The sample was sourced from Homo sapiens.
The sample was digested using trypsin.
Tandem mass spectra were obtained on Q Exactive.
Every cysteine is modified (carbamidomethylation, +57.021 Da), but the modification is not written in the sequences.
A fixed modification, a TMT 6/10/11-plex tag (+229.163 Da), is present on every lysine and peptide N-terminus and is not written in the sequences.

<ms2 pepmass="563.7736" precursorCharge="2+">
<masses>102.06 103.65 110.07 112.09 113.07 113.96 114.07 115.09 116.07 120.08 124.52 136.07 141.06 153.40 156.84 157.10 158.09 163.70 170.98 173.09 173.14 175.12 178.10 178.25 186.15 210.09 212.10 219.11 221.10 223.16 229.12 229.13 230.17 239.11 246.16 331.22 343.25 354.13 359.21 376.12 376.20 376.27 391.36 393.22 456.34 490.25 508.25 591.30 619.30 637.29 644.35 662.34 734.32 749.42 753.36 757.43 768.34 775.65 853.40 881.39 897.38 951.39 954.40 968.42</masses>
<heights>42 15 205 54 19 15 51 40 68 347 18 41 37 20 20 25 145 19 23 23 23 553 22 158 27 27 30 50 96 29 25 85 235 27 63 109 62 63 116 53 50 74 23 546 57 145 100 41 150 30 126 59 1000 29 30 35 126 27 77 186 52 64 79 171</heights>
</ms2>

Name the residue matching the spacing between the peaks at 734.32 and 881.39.
It works out to 147.07, which fits phenylalanine (F) (residue mass 147.07).

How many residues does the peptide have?
It has 7 residues.

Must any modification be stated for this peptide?
No, none.

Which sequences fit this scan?
EMEDFAR (0.99)

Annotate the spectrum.
mz,ion
102.06,Imm-E
112.09,Imm-R-NH3
120.08,Imm-F
158.09,y1-NH3
175.12,y1
219.11,FA internal
229.13,y2-NH3
230.17,whole tag
246.16,y2
331.22,a1
359.21,b1
376.12,MED internal
376.20,y3-NH3
393.22,y3
490.25,b2
508.25,y4
591.30,a3
619.30,b3
637.29,y5
734.32,b4
768.34,y6
853.40,a5
881.39,b5

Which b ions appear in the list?
b1, b2, b3, b4 and b5.

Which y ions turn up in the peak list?
y1, y2, y3, y4, y5 and y6.